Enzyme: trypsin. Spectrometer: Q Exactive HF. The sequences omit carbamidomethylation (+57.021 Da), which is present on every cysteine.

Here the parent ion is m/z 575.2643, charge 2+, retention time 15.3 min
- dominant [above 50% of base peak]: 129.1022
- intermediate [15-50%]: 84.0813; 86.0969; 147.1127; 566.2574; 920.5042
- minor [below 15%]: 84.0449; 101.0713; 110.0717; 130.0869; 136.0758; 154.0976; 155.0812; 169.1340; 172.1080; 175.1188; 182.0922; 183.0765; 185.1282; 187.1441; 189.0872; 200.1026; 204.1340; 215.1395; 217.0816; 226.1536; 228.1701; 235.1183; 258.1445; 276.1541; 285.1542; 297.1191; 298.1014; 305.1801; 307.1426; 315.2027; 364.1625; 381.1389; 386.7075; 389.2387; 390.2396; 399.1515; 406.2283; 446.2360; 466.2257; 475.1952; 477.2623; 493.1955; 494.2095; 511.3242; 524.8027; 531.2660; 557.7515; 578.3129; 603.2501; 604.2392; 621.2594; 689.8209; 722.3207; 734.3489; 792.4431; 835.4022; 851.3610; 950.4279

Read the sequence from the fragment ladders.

The precursor ion at m/z 575.2643 carries charge 2+, so its neutral mass is 1148.514 Da.

Starting from water plus a proton (19.018), the y series reads from the C-terminus:
y1 147.1127: +128.0949 = K
y2 307.1426: +160.0299 = C(+57.02)
y3 364.1625: +57.0199 = G
y5 621.2594: +257.0969 = a mass that would fit A + W, or C(+57.02) + P, or E + Q
y6 734.3489: +113.0895 = L/I
y7 835.4022: +101.0533 = T
y8 950.4279: +115.0257 = D
Between the last y ion and the whole peptide (MH+): 199.09 = a mass that would fit A + Q

The steps fix [199.09 Da]DTL[257.0969 Da]GCK, where a mass stands for residues that they leave open. Leu and Ile weigh the same, so both are written L.

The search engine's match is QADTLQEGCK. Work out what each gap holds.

- QA: calculated 199.096, observed 199.09
- QE: calculated 257.101, observed 257.0969
Whole peptide: calculated 1148.513 Da, measured 1148.514.

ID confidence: 99%
Matched peaks: y1 147.1127, y2 307.1426, y3 364.1625, y5 621.2594, y6 734.3489, y7 835.4022, y8 950.4279, b2 200.1026, y1-18 129.1022, y1-17 130.0869, y4-18 475.1952, y5-18 603.2501, y5-17 604.2392, b2-18 182.0922, b2-17 183.0765, b3-18 297.1191, b3-17 298.1014, b4-17 399.1515, a1 101.0713, a2 172.1080, parent-18^2 566.2574, immonium E-18 84.0449, immonium K-17 84.0813, immonium L/I 86.0969
Probable co-eluting peptide: VKGATLTATTGK (2+, m/z 574.34): y2 204.1340, b2 228.1701, y3 305.1801, y4 406.2283, y5 477.2623, y6 578.3129, y8 792.4431, y10 920.5042